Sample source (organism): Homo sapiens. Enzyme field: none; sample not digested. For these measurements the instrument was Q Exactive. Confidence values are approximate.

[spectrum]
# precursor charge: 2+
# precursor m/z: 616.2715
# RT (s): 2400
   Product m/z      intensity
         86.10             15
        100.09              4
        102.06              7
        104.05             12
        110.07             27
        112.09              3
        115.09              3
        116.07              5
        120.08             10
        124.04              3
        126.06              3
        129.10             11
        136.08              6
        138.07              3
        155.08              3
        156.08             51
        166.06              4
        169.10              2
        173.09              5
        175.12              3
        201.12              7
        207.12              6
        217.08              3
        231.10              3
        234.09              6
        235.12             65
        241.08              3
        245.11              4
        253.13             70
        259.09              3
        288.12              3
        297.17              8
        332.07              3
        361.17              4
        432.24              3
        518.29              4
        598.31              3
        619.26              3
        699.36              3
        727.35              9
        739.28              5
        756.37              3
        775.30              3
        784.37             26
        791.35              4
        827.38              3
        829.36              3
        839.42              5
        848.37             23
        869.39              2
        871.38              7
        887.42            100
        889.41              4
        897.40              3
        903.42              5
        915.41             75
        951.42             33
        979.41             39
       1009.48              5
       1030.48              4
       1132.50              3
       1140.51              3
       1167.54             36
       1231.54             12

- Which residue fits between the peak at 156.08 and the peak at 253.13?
  Observed 97.05, residue mass 97.05, matched to proline (P).

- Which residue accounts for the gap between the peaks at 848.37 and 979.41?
  The distance between the peaks is 131.04, which fits the residue mass of methionine (M), 131.04.

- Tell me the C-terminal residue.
  Histidine, i.e. H.

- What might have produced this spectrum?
  GM[+15.9949]RPGFEGMPH
Confidence: 0.99

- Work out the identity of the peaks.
  y1+ +H (156.08); y2+ +P (253.13); y8+ (871.38); b3+ +GM[+15.9949]R (361.17); b7+ (791.35); b8+ +G (848.37); b9+ +M (979.41); y1-H2O+ (138.07); y2-H2O+ (235.12); y9-H2O+ (1009.48); b3-CH4SO+ (297.17); b6-CH4SO+ (598.31); b7-CH4SO+ (727.35); b8-CH4SO+ (784.37); b9-CH4SO+ (915.41); a9+ (951.42); p+ (1231.54); immonium E (102.06); immonium M (104.05); immonium H (110.07); immonium R-NH3 (112.09); immonium F (120.08)

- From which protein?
  Ameloblastin (AMBN, Q9NP70), residues 284 to 294.

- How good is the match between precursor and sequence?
  The theoretical value, m/z 616.2710, yields a relative error of +0.9 ppm.

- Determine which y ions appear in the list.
  y1, y2 and y8.